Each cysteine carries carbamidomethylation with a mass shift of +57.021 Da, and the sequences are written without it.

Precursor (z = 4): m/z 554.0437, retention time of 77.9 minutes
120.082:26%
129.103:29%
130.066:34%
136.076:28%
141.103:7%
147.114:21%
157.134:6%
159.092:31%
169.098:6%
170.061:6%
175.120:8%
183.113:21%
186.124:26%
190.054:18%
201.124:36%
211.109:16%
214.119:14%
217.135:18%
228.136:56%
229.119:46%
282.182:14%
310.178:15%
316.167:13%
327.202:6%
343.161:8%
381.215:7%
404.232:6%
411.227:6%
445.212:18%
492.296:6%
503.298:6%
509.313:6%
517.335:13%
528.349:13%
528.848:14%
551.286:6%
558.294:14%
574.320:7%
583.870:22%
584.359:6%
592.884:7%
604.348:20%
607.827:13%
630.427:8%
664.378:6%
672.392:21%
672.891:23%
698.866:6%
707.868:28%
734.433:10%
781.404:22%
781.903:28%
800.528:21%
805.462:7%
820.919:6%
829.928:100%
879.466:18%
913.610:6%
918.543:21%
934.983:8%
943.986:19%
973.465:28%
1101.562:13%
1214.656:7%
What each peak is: 147.114 [y1] | 310.178 [y2] | 381.215 [y3] | 509.313 [y4] | 973.465 [y8] | 1101.562 [y9] | 551.286 [y9^2] | 1214.656 [y10] | 607.827 [y10^2] | 707.868 [y12^2] | 781.404 [y13^2] | 829.928 [y14^2] | 879.466 [y15^2] | 943.986 [y16^2] | 228.136 [b2] | 327.202 [b3] | 129.103 [y1-H2O] | 698.866 [y12-H2O^2] | 820.919 [y14-H2O^2] | 934.983 [y16-H2O^2] | 211.109 [b2-NH3] | 186.124 [int. NV-CO] | 201.124 [int. VE-CO] | 214.119 [int. NV] | 229.119 [int. VE] | 316.167 [int. PFA] | 343.161 [int. NVE] | 445.212 [int. PFAE] | 558.294 [int. PFAEL] | 120.082 [Imm-F] | 136.076 [Imm-Y] | 781.903 [y13^2 13C]
Rank 1: INVEVPFAELKSDFDKAYK - 99%
Formula: C103H157N23O31
Calculated monoisotopic mass: 2212.1416 Da
Error: +1.9 ppm
Bond coverage: 13 of 18
Observed mass: 2212.146 Da
Stretches of unproven order: I1-N2, A8-E9, S12-D15

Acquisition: The sample was digested using trypsin. These are HCD spectra acquired on Q Exactive.